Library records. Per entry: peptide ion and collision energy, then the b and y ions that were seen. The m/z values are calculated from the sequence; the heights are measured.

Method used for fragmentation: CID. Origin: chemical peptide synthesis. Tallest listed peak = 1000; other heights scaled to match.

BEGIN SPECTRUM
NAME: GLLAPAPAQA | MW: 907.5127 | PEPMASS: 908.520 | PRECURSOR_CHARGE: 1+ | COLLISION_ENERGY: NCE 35
284.197, 2 = b3
289.151, 7 = y3
355.234, 10 = b4
386.203, 527 = y4
452.287, 17 = b5
457.241, 21 = y5
523.324, 111 = b6
554.293, 1000 = y6
620.377, 17 = b7
625.330, 317 = y7
691.414, 136 = b8
738.414, 77 = y8
819.472, 271 = b9
851.499, 1 = y9
END SPECTRUM

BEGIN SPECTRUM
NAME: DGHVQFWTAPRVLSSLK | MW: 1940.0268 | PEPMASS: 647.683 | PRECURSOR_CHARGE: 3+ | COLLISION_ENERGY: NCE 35
205.095, 1 = b4^2+
217.634, 3 = y4^2+
260.197, 12 = y2
269.124, 4 = b5^2+
274.176, 7 = y5^2+
310.115, 346 = b3
342.659, 4 = b6^2+
347.229, 15 = y3
409.183, 162 = b4
434.261, 33 = y4
435.698, 17 = b7^2+
450.287, 33 = y8^2+
485.806, 89 = y9^2+
486.222, 89 = b8^2+
521.741, 19 = b9^2+
536.330, 48 = y10^2+
537.242, 167 = b5
547.345, 18 = y5
629.369, 267 = y11^2+
684.310, 79 = b6
697.852, 12 = b12^2+
702.904, 326 = y12^2+
754.394, 51 = b13^2+
766.933, 1000 = y13^2+
797.910, 28 = b14^2+
802.515, 9 = y7
816.467, 891 = y14^2+
841.426, 79 = b15^2+
870.389, 53 = b7
897.968, 55 = b16^2+
899.567, 43 = y8
913.507, 2 = y16^2+
970.604, 22 = y9
971.437, 61 = b8
1042.474, 19 = b9
1071.652, 19 = y10
1139.527, 2 = b10
1257.731, 12 = y11
1404.800, 5 = y12
1532.858, 1 = y13
END SPECTRUM

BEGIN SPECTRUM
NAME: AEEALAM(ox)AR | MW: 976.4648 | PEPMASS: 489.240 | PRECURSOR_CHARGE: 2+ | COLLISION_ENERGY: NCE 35
175.119, 38 = y1
201.087, 298 = b2
232.618, 1 = y4^2+
246.156, 161 = y2
289.160, 15 = y5^2+
324.679, 2 = y6^2+
330.130, 161 = b3
389.200, 216 = y7^2+
393.191, 287 = y3
401.167, 280 = b4
453.721, 30 = y8^2+
464.229, 1000 = y4
514.251, 541 = b5
577.313, 408 = y5
585.288, 191 = b6
648.350, 331 = y6
732.323, 134 = b7
777.392, 469 = y7
803.360, 64 = b8
906.435, 1 = y8
END SPECTRUM

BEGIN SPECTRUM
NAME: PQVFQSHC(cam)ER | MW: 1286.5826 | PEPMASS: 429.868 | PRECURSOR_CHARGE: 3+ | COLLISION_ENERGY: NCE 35
175.119, 57 = y1
226.119, 291 = b2
232.600, 4 = y3^2+
301.129, 107 = y4^2+
304.162, 38 = y2
325.187, 97 = b3
344.645, 91 = y5^2+
408.674, 127 = y6^2+
412.706, 145 = b7^2+
464.192, 272 = y3
472.255, 69 = b4
482.209, 302 = y7^2+
492.721, 20 = b8^2+
531.743, 1000 = y8^2+
557.243, 79 = b9^2+
595.772, 333 = y9^2+
600.314, 46 = b5
601.251, 130 = y4
687.346, 26 = b6
688.283, 170 = y5
816.342, 53 = y6
824.405, 3 = b7
963.410, 31 = y7
1062.479, 1 = y8
END SPECTRUM

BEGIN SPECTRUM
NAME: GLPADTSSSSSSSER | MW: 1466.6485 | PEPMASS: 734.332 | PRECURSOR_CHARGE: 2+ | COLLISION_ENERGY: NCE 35
268.166, 3 = b3
304.162, 5 = y2
339.203, 5 = b4
370.164, 1 = y7^2+
391.194, 14 = y3
413.680, 1 = y8^2+
454.230, 11 = b5
457.197, 1 = y9^2+
478.226, 21 = y4
507.720, 1 = y10^2+
555.277, 17 = b6
565.234, 33 = y11^2+
565.258, 33 = y5
600.752, 1 = y12^2+
642.309, 22 = b7
649.279, 1000 = y13^2+
652.290, 37 = y6
739.322, 3 = y7
816.373, 18 = b9
826.354, 46 = y8
903.405, 13 = b10
913.386, 39 = y9
990.437, 9 = b11
1014.433, 38 = y10
1077.469, 7 = b12
1129.460, 24 = y11
1164.501, 4 = b13
1200.497, 7 = y12
1293.544, 4 = b14
1297.550, 16 = y13
END SPECTRUM